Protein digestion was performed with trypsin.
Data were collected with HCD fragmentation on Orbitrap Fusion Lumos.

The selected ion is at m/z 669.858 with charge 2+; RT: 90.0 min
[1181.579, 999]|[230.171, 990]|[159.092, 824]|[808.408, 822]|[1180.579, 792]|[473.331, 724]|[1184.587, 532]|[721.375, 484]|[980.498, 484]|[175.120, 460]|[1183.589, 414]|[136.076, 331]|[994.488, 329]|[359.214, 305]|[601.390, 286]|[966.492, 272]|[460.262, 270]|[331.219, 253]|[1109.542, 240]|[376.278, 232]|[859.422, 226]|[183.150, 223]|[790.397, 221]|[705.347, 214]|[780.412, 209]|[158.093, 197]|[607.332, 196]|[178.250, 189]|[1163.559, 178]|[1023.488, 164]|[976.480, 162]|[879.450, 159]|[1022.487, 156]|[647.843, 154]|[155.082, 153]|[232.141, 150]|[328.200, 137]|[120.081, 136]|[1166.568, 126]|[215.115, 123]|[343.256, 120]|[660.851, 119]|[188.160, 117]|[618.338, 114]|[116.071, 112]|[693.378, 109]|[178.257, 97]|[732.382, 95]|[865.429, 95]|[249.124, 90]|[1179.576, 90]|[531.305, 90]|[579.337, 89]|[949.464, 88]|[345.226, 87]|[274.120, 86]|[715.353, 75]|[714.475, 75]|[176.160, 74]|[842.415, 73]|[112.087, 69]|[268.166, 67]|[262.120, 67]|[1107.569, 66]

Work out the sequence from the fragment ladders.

Since the precursor at m/z 669.858 has charge 2+, its neutral mass is 1337.701 Da.

y series | from C-terminus | start H2O + H+ (19.018):
y1 175.120: +156.102 = R
y2 232.141: +57.021 = G
y3 345.226: +113.085 = L/I
y4 531.305: +186.079 = W
y5 618.338: +87.033 = S
y6 732.382: +114.044 = N
y7 879.450: +147.068 = F
y8 980.498: +101.048 = T
MH+ exceeds the last y ion by 358.21, corresponding to E with the terminal +229.16

b-ion ladder, read starting at the N-terminus, from a single proton (1.007):
b1 359.214: +358.207 = E with the terminal +229.16
b2 460.262: +101.048 = T
b3 607.332: +147.070 = F
b4 721.375: +114.043 = N
b5 808.408: +87.033 = S
b6 994.488: +186.080 = W
b7 1107.569: +113.081 = L/I
How far from the last b ion to MH+ minus water? 213.13 = tentatively G + R, or N + V, order unknown

Matched to (tmt)-ETFNSWLGR, 1337.693 Da calc. The mass differences alone cannot distinguish L from I.

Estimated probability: 99%
Annotation:
- R-NH3 immonium, 112.087
- F immonium, 120.081
- y1-NH3, 158.093
- W immonium, 159.092
- y1, 175.120
- y2-NH3, 215.115
- intact tag, 230.171
- y2, 232.141
- internal-TF, 249.124
- internal-FN, 262.120
- internal-SW, 274.120
- y3-NH3, 328.200
- a1, 331.219
- y3, 345.226
- b1, 359.214
- b2, 460.262
- y4, 531.305
- a3, 579.337
- b3, 607.332
- y5, 618.338
- precursor-H2O++, 660.851
- a4, 693.378
- y6-NH3, 715.353
- b4, 721.375
- y6, 732.382
- a5, 780.412
- b5-H2O, 790.397
- b5, 808.408
- y7, 879.450
- a6, 966.492
- b6-H2O, 976.480
- y8, 980.498
- b6, 994.488
- b7, 1107.569